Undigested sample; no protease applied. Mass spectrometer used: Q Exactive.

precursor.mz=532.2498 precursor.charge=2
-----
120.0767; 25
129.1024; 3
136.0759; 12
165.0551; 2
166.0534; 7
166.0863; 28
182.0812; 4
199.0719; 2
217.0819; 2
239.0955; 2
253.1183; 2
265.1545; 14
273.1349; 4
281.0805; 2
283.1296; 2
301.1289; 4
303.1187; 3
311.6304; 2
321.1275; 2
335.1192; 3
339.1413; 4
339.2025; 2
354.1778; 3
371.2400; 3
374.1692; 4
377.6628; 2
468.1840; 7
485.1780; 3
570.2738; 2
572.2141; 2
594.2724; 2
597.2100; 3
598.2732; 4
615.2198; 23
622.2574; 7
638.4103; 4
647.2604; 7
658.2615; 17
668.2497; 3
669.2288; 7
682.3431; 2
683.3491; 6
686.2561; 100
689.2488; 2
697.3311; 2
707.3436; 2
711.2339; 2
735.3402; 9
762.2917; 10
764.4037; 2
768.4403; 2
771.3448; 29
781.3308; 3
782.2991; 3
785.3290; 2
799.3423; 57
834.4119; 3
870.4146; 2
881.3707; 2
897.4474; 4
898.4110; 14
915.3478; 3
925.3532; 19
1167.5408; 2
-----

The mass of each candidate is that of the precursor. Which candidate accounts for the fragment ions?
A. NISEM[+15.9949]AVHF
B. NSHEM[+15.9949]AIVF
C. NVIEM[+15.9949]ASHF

B fits best.

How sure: 0.99
Matched peaks: 166.09 is y1, 265.15 is y2, 321.13 is b3-H2O, 335.12 is b6-NH3++, 339.14 is b3, 468.18 is b4, 485.18 is HEM[+15.9949]A internal, 597.21 is b5-H2O, 615.22 is b5, 622.26 is b6-CH4SO, 658.26 is a6, 668.25 is b6-H2O, 669.23 is b6-NH3, 686.26 is b6, 707.34 is y6-H2O, 735.34 is b7-CH4SO, 771.34 is a7, 781.33 is b7-H2O, 799.34 is b7, 834.41 is b8-CH4SO, 870.41 is a8, 898.41 is b8